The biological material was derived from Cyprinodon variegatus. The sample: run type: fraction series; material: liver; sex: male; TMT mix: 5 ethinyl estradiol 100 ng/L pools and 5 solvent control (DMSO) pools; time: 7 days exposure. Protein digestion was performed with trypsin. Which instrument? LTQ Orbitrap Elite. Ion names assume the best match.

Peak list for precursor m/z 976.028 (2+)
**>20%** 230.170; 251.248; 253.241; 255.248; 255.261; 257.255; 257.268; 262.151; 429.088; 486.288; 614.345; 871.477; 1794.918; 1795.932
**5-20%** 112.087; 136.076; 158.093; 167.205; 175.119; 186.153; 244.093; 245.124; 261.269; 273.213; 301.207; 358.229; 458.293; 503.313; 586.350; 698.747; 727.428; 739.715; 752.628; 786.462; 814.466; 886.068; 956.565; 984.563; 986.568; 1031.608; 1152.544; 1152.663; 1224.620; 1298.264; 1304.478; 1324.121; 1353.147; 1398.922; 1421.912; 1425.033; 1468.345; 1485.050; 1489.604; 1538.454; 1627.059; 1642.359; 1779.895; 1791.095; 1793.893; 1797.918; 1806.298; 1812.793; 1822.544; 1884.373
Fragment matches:
tag ion 230.170
b3 486.288
y2 262.151
b4 614.345
b7 871.477
b8 984.563
a1 273.213
y1 175.119
b1 301.207
b5 727.428
a3 458.293
y11 1224.620
b2 358.229
imm. Y 136.076
a4 586.350
y2-NH3 245.124
b10-H2O 1152.663
y1-NH3 158.093
imm. R-NH3 112.087
a6 786.462
b6 814.466
Top candidate: [+229.1629]-AGQQLSGIVSYLNESR
Match confidence: 99%
Stretches of unproven order: V9-E14